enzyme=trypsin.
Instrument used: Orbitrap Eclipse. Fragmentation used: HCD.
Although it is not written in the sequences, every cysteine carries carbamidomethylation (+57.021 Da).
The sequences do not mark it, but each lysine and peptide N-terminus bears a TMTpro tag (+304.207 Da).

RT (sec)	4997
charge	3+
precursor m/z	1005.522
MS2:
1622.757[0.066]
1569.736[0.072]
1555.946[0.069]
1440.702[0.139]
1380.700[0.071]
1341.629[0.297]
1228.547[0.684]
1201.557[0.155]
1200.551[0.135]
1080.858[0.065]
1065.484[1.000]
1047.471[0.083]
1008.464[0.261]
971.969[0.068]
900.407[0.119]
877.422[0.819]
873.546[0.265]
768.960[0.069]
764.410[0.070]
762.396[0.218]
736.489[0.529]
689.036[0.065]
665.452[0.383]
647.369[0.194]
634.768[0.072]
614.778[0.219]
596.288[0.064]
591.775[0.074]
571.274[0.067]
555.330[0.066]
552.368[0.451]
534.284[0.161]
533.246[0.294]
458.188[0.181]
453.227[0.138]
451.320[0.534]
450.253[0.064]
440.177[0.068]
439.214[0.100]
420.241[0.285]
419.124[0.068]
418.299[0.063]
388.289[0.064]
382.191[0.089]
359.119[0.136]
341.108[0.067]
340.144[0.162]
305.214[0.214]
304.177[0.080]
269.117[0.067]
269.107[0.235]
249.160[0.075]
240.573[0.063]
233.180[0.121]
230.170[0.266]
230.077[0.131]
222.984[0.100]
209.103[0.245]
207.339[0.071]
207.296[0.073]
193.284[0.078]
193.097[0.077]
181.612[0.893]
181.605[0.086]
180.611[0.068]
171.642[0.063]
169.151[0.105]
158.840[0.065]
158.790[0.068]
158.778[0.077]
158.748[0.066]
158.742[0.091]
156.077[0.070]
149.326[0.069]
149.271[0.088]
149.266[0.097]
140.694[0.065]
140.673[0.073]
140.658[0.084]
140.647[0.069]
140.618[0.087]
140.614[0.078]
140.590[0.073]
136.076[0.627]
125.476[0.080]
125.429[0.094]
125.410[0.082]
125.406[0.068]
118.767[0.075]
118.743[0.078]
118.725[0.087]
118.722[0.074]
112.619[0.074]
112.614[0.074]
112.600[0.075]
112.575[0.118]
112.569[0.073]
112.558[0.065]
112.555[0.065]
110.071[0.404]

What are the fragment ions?
451.320 (y1) | 552.368 (y2) | 665.452 (y3) | 736.489 (y4) | 873.546 (y5) | 420.241 (b1) | 534.284 (b2) | 647.369 (b3) | 762.396 (b4) | 877.422 (b5) | 1008.464 (b6) | 1065.484 (b7) | 1228.547 (b8) | 1341.629 (b9) | 1440.702 (b10) | 1569.736 (b11) | 1047.471 (b7-H2O) | 1200.551 (a8) | 209.103 (internal HA) | 230.077 (internal ND) | 269.107 (internal MH) | 340.144 (internal MHA) | 341.108 (internal END-H2O) | 359.119 (internal END) | 382.191 (internal IMH) | 419.124 (internal DDMG) | 453.227 (internal IMHA) | 458.188 (internal NLDD) | 110.071 (imm H) | 136.076 (imm Y) | 305.214 (whole tag) | 1201.557 (a8 isotope)

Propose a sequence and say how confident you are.
DNLDDMGYIVENDVIMHALTK
Confidence: 0.99

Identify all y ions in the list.
y1, y2, y3, y4 and y5.

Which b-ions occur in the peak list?
b1, b2, b3, b4, b5, b6, b7, b8, b9, b10 and b11.